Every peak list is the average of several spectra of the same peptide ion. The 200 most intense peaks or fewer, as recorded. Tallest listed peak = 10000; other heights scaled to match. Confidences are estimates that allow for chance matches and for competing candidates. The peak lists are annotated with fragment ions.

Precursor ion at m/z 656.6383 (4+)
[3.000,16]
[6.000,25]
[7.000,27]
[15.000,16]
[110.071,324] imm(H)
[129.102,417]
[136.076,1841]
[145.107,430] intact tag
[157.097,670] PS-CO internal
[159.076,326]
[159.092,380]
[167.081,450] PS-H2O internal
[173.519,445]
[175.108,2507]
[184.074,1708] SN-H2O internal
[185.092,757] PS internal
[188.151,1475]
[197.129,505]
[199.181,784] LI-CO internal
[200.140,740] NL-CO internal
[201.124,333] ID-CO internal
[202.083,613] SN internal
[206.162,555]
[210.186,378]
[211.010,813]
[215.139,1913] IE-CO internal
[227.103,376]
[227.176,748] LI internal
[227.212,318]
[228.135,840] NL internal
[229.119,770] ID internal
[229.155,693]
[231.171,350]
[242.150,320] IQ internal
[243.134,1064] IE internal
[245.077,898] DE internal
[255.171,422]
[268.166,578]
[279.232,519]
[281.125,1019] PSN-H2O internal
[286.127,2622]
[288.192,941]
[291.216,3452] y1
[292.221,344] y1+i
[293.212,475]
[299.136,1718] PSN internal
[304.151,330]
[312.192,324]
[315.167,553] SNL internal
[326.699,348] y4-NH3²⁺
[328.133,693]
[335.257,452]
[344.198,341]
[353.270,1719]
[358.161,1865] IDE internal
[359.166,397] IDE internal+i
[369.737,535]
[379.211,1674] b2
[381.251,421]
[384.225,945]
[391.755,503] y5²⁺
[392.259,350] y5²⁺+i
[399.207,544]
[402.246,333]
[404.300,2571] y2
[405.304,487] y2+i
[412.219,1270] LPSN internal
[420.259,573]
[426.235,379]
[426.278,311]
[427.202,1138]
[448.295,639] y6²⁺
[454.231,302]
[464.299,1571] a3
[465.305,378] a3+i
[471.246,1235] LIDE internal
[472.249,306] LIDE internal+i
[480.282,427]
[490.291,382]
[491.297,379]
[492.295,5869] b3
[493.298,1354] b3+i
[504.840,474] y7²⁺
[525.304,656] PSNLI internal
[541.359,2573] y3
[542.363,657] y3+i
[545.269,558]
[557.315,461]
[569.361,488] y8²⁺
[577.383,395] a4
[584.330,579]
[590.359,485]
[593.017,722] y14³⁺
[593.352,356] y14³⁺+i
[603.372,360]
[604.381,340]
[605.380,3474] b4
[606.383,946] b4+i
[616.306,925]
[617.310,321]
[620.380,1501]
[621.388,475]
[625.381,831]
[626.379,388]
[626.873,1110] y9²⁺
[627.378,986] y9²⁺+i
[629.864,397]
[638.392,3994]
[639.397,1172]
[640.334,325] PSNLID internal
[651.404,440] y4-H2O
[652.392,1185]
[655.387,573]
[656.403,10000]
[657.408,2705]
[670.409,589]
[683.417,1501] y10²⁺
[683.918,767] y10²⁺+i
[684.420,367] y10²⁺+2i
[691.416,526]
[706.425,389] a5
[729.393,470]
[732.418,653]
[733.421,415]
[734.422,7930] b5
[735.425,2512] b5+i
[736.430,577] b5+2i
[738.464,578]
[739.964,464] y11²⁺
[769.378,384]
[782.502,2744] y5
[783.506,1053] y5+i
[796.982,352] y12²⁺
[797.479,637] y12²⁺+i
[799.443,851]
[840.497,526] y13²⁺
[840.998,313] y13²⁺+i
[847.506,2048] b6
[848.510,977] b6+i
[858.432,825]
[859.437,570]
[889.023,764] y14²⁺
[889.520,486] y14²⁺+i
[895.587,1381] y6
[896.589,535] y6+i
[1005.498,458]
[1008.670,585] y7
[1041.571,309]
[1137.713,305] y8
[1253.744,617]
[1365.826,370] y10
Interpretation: [iTRAQ4plex]-SFLIELPSNLIDELIIQHLK[iTRAQ4plex], 0.99
Modified residues: an iTRAQ 4-plex tag on the N-terminus and an iTRAQ 4-plex tag on K20; Chemical formula: C117[13C]6H203N27[15N]2O33; Explained intensity: 57%; Bond coverage: 17 of 19; Stretches of unproven order: S1-F2, I16-Q17

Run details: Derived from Plasmodium falciparum. Peptide fragmentation: HCD.